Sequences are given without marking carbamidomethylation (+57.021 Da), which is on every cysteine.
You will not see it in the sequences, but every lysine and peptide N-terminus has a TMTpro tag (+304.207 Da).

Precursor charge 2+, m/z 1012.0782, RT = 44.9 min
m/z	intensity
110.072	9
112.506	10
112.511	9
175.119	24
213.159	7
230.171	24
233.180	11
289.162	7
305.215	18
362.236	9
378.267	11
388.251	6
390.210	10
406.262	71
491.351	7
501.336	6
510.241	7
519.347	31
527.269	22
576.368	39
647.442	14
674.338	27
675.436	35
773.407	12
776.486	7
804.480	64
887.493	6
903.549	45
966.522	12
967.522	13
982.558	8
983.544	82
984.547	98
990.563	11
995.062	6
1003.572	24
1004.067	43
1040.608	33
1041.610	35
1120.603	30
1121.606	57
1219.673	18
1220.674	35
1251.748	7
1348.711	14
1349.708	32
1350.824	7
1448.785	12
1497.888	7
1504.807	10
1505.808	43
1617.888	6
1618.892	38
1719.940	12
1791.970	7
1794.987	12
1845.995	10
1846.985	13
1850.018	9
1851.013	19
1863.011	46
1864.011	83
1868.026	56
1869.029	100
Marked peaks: 175.12 is y1 +R; 289.16 is y2 +N; 390.21 is y3 +T; 527.27 is y4 +H; 674.34 is y5 +F; 773.41 is y6 +V; 983.54 is y8 +PL; 1120.60 is y9 +H; 1219.67 is y10 +V; 1348.71 is y11 +E; 1504.81 is y13 +GV; 1617.89 is y14 +L; 406.26 is b1 +T; 519.35 is b2 +L; 576.37 is b3 +G; 675.44 is b4 +V; 804.48 is b5 +E; 903.55 is b6 +V; 1040.61 is b7 +H; 510.24 is y4-NH3; 966.52 is y8-NH3; 501.34 is b2-H2O; 378.27 is a1; 491.35 is a2; 647.44 is a4; 776.49 is a5; 1003.57 is parent-NH3^2; 213.16 is internal-LV; 110.07 is H immonium; 305.22 is cleaved tag; 967.52 is y8-NH3 M+1; 984.55 is y8 M+1; 1004.07 is parent-NH3^2 M+1; 1041.61 is b7 M+1
Rank 1: TLGVEVHPLVFHTNR
P(correct): 99%
Modified residues: only the fixed ones
Molecular formula: C86[13C]7H148N24[15N]2O24
Precursor mass error: +4.1 ppm
Matched intensity: 56%
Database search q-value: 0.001
Source protein: GTP-binding nuclear protein Ran (RAN, P62826)
Protein's organism: Homo sapiens
Measured neutral mass: 2022.142 Da
Specificity: one end was not made by the enzyme
Order taken from the database: P8-L9

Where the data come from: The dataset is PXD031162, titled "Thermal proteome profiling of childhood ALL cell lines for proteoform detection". The biological source of the sample is Homo sapiens. The protein sample was treated with trypsin for digestion. Mass spectrometer: Q Exactive HF. Fragmentation method: HCD.